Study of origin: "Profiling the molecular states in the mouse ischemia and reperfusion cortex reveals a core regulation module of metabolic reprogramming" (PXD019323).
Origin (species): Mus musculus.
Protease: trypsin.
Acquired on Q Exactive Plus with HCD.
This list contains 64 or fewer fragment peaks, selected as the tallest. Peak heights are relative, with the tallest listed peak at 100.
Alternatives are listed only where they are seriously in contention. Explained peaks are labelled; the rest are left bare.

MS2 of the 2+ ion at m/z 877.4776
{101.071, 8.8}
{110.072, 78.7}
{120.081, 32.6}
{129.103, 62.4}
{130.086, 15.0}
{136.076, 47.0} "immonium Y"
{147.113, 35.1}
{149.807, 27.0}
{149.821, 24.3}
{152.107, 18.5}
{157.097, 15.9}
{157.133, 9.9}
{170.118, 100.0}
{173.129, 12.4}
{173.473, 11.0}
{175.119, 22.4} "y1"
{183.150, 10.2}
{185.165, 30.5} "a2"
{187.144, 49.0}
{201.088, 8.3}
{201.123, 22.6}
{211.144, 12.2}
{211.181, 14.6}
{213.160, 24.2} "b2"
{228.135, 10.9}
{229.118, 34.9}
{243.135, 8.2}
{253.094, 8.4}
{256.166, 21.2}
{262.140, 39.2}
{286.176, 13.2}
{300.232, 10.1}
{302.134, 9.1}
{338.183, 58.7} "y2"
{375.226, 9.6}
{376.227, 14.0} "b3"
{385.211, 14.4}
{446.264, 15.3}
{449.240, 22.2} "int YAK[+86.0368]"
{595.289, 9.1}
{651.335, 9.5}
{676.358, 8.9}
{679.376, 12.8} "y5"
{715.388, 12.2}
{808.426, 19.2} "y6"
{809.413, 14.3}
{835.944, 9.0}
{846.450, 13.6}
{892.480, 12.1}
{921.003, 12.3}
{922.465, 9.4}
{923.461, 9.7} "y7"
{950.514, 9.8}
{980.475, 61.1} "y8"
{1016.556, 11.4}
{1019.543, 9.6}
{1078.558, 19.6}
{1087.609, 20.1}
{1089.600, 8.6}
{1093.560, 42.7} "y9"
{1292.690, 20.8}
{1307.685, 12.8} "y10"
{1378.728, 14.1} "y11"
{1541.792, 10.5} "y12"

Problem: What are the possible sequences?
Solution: VIYAK[+86.0368]LGDEILDYR
Conf.: fairly high